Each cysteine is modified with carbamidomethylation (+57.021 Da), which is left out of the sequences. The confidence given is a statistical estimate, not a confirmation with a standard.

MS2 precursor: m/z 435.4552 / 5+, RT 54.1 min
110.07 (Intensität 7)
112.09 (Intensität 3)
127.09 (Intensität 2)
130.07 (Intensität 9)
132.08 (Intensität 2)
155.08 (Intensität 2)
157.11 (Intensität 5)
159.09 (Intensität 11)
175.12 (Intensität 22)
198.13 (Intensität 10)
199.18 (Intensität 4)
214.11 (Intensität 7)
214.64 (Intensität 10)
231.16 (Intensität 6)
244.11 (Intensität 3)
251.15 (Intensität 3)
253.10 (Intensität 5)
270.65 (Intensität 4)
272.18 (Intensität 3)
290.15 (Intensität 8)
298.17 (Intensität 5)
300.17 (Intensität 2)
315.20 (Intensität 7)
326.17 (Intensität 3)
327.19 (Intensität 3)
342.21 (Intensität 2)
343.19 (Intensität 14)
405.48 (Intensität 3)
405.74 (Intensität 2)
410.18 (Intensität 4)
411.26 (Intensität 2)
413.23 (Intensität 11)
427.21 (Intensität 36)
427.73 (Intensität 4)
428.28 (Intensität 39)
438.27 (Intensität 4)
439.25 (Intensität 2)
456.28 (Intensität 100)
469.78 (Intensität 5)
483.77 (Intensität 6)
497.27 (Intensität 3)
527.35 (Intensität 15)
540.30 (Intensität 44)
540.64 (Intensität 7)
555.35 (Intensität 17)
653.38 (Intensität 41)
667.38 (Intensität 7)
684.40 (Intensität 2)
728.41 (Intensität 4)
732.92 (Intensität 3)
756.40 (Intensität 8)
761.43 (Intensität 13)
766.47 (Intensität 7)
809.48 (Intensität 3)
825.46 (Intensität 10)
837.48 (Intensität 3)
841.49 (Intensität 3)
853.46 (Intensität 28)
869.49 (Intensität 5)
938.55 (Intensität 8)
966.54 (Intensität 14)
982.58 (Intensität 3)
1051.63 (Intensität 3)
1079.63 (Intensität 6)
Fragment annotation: y(1) (175.12); y(2) (290.15); y(3) (427.21); y(3)^2 (214.11); y(4) (540.30); y(4)^2 (270.65); y(5) (653.38); y(5)^2 (327.19); y(6) (766.47); y(11)^2 (732.92); y(12)^2 (761.43); b(2) (343.19); b(3) (456.28); b(4) (555.35); y(1)-18 (157.11); y(3)-17 (410.18); b(2)-17 (326.17); b(3)-18 (438.27); b(3)-17 (439.25); a(2) (315.20); a(3) (428.28); a(4) (527.35); internal PG-28 (127.09); internal PG (155.08); internal GW (244.11); internal IH (251.15); internal HD (253.10); internal WL-28 (272.18); internal WL (300.17); internal PGWR (497.27); internal PGWRLG (667.38); H immonium (110.07); R-17 immonium (112.09); W immonium (159.09)
ID: RWLVPGWRLGWILIHDR [confident]
Mass error: +8.0 ppm
Cleavages seen: 11 of 16

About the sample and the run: Taxonomy: Homo sapiens. The digest was prepared with trypsin. Fragmentation type: HCD.